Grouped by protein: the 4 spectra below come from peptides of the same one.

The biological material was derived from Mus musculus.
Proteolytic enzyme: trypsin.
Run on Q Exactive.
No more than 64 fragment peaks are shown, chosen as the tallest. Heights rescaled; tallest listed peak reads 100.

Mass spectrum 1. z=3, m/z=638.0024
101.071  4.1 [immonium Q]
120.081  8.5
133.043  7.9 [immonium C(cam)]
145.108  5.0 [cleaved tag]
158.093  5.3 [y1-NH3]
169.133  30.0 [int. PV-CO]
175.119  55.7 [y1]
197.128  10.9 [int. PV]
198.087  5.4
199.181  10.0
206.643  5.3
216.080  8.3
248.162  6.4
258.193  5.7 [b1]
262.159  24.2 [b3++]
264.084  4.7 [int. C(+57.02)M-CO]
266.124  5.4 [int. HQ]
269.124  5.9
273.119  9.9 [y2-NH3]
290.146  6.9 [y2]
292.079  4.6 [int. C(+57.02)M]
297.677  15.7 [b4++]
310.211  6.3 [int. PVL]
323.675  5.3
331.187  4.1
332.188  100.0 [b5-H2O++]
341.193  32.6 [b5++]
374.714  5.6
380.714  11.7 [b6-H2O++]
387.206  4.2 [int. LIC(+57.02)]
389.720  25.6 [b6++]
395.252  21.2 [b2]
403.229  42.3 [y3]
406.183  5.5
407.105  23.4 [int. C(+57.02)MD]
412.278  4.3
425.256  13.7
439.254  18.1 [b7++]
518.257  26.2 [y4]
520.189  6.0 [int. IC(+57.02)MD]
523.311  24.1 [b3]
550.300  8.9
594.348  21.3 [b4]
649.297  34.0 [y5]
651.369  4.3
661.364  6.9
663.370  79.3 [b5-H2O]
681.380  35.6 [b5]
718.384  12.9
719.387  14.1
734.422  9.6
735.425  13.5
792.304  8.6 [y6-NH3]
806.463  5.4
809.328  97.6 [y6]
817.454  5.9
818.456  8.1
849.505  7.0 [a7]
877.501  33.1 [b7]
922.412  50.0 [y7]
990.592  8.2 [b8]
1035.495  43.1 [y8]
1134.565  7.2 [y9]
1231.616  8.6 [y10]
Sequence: (+144.10)-LHQASPVLIC(+57.02)MDIDR [99%]

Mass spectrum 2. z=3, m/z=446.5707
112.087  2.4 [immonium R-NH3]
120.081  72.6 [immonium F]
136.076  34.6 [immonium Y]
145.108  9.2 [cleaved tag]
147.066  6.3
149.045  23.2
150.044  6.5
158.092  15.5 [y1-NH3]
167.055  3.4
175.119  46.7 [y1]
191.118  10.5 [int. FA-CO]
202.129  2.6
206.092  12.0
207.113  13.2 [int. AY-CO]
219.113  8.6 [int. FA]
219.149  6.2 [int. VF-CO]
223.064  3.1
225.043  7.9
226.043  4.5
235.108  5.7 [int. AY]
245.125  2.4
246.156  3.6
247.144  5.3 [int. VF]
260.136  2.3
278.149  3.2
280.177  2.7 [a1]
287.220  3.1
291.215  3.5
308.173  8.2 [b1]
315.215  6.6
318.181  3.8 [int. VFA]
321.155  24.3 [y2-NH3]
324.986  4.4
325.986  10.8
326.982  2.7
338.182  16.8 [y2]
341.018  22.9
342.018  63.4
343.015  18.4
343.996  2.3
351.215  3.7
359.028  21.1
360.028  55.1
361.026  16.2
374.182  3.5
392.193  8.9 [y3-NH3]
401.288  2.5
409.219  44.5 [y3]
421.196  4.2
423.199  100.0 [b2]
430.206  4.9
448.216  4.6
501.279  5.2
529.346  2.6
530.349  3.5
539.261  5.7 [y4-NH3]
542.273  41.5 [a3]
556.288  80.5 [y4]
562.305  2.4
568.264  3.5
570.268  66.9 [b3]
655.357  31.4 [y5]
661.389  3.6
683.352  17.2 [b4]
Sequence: (+144.10)-YDFLVFAYR [99%]

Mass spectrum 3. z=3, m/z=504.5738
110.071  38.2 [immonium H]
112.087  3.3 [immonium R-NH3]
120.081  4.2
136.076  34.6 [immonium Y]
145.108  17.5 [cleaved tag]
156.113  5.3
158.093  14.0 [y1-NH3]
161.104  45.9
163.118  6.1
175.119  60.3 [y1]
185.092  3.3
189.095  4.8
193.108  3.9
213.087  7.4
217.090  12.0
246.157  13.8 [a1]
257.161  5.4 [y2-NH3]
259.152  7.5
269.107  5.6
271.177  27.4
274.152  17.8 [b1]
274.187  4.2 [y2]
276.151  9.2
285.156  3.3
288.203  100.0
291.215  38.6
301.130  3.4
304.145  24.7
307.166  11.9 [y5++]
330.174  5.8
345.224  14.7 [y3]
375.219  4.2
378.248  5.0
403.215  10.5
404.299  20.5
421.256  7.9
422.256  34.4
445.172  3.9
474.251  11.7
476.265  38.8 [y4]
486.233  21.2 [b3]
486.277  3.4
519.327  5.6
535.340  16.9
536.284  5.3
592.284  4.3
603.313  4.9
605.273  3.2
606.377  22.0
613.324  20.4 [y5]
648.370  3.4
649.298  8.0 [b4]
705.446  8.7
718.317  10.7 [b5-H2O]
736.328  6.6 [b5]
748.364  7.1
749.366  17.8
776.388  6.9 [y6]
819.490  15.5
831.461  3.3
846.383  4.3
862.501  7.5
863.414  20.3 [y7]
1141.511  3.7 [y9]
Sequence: (+144.10)-EPDYSYHMAVR [99%]

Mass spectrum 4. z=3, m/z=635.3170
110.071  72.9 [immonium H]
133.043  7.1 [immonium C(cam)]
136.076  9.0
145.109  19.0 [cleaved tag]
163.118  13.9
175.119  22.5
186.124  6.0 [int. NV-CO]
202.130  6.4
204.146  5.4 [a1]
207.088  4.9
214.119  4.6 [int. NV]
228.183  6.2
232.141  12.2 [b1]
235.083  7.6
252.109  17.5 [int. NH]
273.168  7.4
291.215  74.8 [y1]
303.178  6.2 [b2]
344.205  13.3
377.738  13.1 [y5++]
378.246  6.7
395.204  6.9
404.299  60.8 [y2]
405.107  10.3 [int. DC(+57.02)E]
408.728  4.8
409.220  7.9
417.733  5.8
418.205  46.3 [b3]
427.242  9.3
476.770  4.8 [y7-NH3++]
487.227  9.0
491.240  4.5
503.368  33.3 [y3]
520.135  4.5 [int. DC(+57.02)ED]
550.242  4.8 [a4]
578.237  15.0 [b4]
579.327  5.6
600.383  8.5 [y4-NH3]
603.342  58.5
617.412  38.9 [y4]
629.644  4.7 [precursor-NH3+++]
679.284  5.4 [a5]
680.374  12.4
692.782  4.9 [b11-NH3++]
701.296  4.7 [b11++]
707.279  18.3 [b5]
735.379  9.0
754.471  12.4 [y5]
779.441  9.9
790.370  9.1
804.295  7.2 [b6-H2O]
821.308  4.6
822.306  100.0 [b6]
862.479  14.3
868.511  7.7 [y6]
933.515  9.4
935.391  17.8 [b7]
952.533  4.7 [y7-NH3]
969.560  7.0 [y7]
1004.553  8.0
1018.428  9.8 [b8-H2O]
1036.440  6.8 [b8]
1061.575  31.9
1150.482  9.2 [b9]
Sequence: (+144.10)-SADC(+57.02)EDITNHNVLK(+144.10) [99%]

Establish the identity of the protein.
Zona pellucida-binding protein 2 (Zpbp2, Q6X786).

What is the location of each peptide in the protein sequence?
LHQASPVLICMDIDR (45-59), YDFLVFAYR (129-137), EPDYSYHMAVR (138-148), SADCEDITNHNVLK (222-235).

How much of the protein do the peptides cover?
Of the 326 residues in the protein, the peptides cover 49, or 15%.